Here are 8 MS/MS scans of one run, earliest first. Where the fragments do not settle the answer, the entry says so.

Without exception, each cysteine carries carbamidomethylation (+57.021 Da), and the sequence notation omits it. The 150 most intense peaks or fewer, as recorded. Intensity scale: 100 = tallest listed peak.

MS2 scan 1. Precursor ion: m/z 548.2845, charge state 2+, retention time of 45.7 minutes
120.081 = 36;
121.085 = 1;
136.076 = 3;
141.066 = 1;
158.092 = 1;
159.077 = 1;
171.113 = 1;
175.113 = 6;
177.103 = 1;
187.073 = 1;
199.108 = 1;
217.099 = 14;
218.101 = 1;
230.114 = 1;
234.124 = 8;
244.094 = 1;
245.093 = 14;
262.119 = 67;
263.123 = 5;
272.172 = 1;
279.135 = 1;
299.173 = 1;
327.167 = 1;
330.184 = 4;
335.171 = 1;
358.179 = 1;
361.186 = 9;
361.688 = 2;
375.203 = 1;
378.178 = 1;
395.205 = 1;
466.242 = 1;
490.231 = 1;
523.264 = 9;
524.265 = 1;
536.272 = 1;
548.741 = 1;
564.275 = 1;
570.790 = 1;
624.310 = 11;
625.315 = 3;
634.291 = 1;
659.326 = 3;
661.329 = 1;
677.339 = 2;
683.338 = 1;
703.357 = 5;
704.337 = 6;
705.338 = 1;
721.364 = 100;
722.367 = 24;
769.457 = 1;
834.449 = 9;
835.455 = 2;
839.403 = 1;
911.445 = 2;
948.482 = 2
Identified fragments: 395.205 y(3) +YGR, 466.242 y(4) +A, 523.264 y(5) +G, 624.310 y(6) +T, 721.364 y(7) +P, 361.186 y(7)^2+, 834.449 y(8) +I, 262.119 b(2) +FN, 375.203 b(3) +I, 158.092 y(1)-NH3, 378.178 y(3)-NH3, 703.357 y(7)-H2O, 704.337 y(7)-NH3, 245.093 b(2)-NH3, 358.179 b(3)-NH3, 234.124 a(2), 141.066 int(TG-H2O), 159.077 int(TG), 171.113 int(PT-CO), 199.108 int(PT), 230.114 int(TGA), 327.167 int(PTGA), 490.231 int(PTGAY), 120.081 immonium F, 136.076 immonium Y, 121.085 immonium F isotope, 263.123 b(2) isotope, 361.688 y(7)^2+ isotope, 524.265 y(5) isotope, 625.315 y(6) isotope, 705.338 y(7)-NH3 isotope, 722.367 y(7) isotope, 835.455 y(8) isotope
Putative IDs:
* FNIPTGAYGR (0.99)

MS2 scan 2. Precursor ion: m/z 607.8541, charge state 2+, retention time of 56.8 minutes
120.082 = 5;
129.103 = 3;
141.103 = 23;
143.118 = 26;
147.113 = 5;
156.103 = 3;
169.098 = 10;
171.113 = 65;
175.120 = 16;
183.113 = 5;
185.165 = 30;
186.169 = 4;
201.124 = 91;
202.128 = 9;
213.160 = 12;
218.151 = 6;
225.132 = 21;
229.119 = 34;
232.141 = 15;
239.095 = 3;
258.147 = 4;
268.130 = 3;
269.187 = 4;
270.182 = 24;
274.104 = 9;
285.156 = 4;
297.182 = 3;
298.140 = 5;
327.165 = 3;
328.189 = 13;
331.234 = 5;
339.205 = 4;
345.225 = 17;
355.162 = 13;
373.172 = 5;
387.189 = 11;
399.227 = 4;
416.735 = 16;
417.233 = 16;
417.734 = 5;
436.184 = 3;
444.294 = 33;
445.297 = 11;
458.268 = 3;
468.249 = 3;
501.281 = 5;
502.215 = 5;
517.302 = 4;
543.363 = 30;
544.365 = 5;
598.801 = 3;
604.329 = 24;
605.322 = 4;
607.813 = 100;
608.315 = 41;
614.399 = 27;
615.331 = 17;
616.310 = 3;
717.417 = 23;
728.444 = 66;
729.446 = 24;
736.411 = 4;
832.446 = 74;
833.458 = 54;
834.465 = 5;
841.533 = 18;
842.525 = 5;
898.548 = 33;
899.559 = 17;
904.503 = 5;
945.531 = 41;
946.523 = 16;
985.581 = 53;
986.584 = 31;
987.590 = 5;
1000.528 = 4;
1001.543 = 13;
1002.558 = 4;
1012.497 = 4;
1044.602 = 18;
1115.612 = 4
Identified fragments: 147.113 y(1) +K, 218.151 y(2) +A, 331.234 y(3) +I, 517.302 y(5) +AD, 604.329 y(6) +S, 717.417 y(7) +I, 832.446 y(8) +D, 945.531 y(9) +L, 1044.602 y(10) +V, 171.113 b(2) +VA, 270.182 b(3) +V, 129.103 y(1)-H2O, 201.124 y(2)-NH3, 143.118 a(2), 274.104 int(SAD), 328.189 int(VLD), 387.189 int(DISA), 399.227 int(AVLD), 202.128 y(2)-NH3 isotope
Putative IDs:
* VAVLDISADIAK (0.99)
Likely co-fragmented peptide: DLSGLNAVVIGR (2+, m/z 607.35): 175.120 y(1), 229.119 b(2), 232.141 y(2), 345.225 y(3), 373.172 b(4), 444.294 y(4), 543.363 y(5), 614.399 y(6), 728.444 y(7), 841.533 y(8), 898.548 y(9), 985.581 y(10)

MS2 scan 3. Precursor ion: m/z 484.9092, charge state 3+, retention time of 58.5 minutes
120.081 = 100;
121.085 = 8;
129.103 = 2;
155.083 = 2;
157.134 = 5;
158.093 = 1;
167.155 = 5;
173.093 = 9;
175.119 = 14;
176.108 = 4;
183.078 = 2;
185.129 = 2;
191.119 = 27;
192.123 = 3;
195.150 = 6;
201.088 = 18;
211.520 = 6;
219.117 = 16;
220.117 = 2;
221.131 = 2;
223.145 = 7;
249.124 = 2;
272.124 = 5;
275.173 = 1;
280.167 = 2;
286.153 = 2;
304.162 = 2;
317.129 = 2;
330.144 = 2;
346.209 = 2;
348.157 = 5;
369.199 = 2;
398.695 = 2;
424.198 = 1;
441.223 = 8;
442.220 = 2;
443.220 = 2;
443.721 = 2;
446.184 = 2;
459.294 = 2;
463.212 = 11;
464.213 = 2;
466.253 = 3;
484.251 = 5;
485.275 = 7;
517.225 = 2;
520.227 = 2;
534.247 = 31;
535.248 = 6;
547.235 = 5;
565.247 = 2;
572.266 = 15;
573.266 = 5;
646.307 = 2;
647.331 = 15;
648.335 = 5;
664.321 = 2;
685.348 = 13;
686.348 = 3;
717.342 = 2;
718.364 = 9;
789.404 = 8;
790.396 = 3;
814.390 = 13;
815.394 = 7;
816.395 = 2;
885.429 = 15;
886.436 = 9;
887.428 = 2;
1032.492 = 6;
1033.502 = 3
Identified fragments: 175.119 y(1) +R, 463.212 y(3) +CQ, 534.247 y(4) +A, 647.331 y(5) +L, 718.364 y(6) +A, 789.404 y(7) +A, 249.124 b(2) +FT, 565.247 b(6), 664.321 b(7) +V, 158.093 y(1)-NH3, 286.153 y(2)-NH3, 446.184 y(3)-NH3, 517.225 y(4)-NH3, 547.235 b(6)-H2O, 646.307 b(7)-H2O, 717.342 b(8)-H2O, 221.131 a(2), 157.134 int(AL-CO), 185.129 int(AL), 317.129 int(MGGA), 120.081 immonium F, 121.085 immonium F isotope, 464.213 y(3) isotope, 535.248 y(4) isotope, 648.335 y(5) isotope
Putative IDs:
* FTMGGAVAALACQR (0.99)
Likely co-fragmented peptide: FAEAFAELMHER (3+, m/z 484.23): 304.162 y(2), 348.157 b(3), 441.223 y(3), 572.266 y(4), 685.348 y(5), 814.390 y(6), 885.429 y(7), 1032.492 y(8)

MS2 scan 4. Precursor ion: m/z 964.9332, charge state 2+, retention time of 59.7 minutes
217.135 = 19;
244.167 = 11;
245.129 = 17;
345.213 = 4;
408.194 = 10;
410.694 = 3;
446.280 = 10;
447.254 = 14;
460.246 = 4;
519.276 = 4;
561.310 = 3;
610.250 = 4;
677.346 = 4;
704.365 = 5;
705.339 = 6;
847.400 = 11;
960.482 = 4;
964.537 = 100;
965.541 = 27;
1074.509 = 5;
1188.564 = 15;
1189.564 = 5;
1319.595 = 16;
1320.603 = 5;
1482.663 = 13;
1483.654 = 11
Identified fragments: 244.167 y(2) +PK, 345.213 y(3) +T, 460.246 y(4) +D, 847.400 y(7) +CNL, 960.482 y(8) +L, 1074.509 y(9) +N, 1188.564 y(10) +N, 1319.595 y(11) +M, 1482.663 y(12) +Y, 610.250 b(5), 217.135 int(PF-CO), 245.129 int(PF), 408.194 int(PFY), 1189.564 y(10) isotope, 1320.603 y(11) isotope, 1483.654 y(12) isotope
Putative IDs:
* SDPFYMNNLCNLDTPK (0.99)

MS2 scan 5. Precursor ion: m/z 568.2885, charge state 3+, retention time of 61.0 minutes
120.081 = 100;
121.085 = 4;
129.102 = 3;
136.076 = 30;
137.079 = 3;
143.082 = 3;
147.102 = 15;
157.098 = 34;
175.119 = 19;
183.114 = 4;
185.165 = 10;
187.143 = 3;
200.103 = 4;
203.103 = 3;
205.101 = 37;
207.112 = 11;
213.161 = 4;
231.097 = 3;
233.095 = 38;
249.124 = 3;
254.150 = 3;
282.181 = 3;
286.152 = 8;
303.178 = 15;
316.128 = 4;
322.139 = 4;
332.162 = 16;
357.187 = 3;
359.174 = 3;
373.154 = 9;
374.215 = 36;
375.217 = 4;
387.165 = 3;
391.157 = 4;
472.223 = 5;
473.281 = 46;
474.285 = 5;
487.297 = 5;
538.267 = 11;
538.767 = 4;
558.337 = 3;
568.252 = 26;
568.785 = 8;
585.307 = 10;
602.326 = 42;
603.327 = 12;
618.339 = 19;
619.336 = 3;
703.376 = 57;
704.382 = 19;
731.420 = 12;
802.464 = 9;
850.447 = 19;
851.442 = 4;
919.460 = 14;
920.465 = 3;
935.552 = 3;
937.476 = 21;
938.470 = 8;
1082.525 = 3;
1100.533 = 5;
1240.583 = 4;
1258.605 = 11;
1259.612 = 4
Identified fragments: 175.119 y(1) +R, 303.178 y(2) +Q, 374.215 y(3) +A, 473.281 y(4) +V, 602.326 y(5) +E, 703.376 y(6) +T, 850.447 y(7) +F, 937.476 y(8) +S, 1100.533 y(9) +Y, 1258.605 y(11) +SA, 233.095 b(2) +TM, 332.162 b(3) +V, 286.152 y(2)-NH3, 357.187 y(3)-NH3, 919.460 y(8)-H2O, 1082.525 y(9)-H2O, 585.307 b(6)-H2O, 205.101 a(2), 185.165 int(VI-CO), 200.103 int(AQ), 203.103 int(TE-CO), 213.161 int(VI), 231.097 int(TE), 249.124 int(FT), 322.139 int(SAY), 120.081 immonium F, 136.076 immonium Y, 121.085 immonium F isotope, 137.079 immonium Y isotope, 375.217 y(3) isotope, 474.285 y(4) isotope, 603.327 y(5) isotope, 704.382 y(6) isotope, 920.465 y(8)-H2O isotope, 1259.612 y(11) isotope
Putative IDs:
* TMVISAYSFTEVAQR (0.99)

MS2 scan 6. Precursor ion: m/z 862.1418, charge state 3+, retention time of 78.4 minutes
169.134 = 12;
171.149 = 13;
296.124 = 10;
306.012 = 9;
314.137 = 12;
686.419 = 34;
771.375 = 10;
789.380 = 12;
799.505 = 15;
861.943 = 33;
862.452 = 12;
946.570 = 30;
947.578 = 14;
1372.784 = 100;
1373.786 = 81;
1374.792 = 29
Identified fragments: 686.419 y(6), 799.505 y(7) +L, 946.570 y(8) +F, 1372.784 y(12), 789.380 b(7), 771.375 b(7)-H2O, 171.149 a(2), 296.124 int(PDT-H2O), 314.137 int(PDT), 947.578 y(8) isotope, 1373.786 y(12) isotope, 1374.792 y(12) 2nd isotope
Putative IDs:
* VVQTTMELNPVPDTIFLSTPLLR (0.60)

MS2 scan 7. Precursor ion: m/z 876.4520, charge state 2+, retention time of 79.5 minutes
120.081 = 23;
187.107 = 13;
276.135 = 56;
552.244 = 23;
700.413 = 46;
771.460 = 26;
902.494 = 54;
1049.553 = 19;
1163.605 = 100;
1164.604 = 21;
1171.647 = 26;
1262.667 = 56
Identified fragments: 700.413 y(6), 771.460 y(7) +A, 902.494 y(8) +M, 1049.553 y(9) +F, 1163.605 y(10) +N, 1262.667 y(11) +V, 187.107 a(2), 276.135 int(FQ), 120.081 immonium F, 1164.604 y(10) isotope
Putative IDs:
* DVFQVNFMAPIMLAR (0.90)

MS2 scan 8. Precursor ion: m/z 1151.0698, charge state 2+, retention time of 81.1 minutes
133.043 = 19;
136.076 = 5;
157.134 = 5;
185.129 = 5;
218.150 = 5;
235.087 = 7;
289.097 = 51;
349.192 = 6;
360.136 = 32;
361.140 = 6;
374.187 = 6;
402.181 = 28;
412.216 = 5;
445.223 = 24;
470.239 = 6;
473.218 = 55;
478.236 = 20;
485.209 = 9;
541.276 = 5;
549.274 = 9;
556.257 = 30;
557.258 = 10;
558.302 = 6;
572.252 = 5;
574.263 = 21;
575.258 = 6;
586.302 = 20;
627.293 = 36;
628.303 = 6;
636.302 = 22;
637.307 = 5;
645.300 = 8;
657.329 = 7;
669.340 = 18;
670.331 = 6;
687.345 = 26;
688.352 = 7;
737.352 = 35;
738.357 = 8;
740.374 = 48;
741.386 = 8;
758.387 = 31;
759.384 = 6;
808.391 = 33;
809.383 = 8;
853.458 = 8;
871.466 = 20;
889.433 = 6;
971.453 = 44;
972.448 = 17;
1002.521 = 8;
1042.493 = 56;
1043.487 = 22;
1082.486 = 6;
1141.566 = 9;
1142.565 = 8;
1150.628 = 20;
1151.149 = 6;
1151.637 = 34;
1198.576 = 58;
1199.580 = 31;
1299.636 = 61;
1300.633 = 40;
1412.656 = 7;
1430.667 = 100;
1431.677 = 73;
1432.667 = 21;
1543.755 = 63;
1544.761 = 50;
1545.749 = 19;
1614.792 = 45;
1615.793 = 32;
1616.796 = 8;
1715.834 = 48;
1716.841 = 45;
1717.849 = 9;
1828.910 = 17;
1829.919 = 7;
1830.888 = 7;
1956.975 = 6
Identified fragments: 218.150 y(2) +AK, 349.192 y(3) +M, 478.236 y(4) +E, 549.274 y(5) +A, 636.302 y(6) +S, 737.352 y(7) +T, 808.391 y(8) +A, 971.453 y(9) +Y, 1042.493 y(10) +A, 1141.566 y(11) +V, 1198.576 y(12) +G, 1299.636 y(13) +T, 1430.667 y(14) +M, 1543.755 y(15) +I, 1614.792 y(16) +A, 1715.834 y(17) +T, 1828.910 y(18) +L, 1956.975 y(20) +GA, 185.129 b(2) +AI, 402.181 b(4) +CG, 473.218 b(5) +A, 586.302 b(6) +L, 687.345 b(7) +T, 758.387 b(8) +A, 871.466 b(9) +I, 1002.521 b(10) +M, 1412.656 y(14)-H2O, 669.340 b(7)-H2O, 740.374 b(8)-H2O, 853.458 b(9)-H2O, 157.134 a(2), 374.187 a(4), 445.223 a(5), 289.097 int(CGA), 133.043 immonium C(cam), 136.076 immonium Y, 637.307 y(6) isotope, 688.352 b(7) isotope, 738.357 y(7) isotope, 759.384 b(8) isotope, 972.448 y(9) isotope, 1043.487 y(10) isotope, 1142.565 y(11) isotope, 1199.580 y(12) isotope, 1300.633 y(13) isotope, 1431.677 y(14) isotope, 1544.761 y(15) isotope, 1615.793 y(16) isotope, 1616.796 y(16) 2nd isotope, 1716.841 y(17) isotope, 1717.849 y(17) 2nd isotope, 1829.919 y(18) isotope
Putative IDs:
* AICGALTAIMTGVAYATSAEMAK (0.99)

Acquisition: The specimen is from Brucella abortus. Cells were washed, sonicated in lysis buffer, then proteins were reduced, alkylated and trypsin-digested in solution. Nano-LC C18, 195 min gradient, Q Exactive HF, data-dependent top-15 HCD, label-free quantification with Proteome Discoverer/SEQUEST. Conditions of this sample: strain: 104-M; material: cells. Digestion was done with trypsin.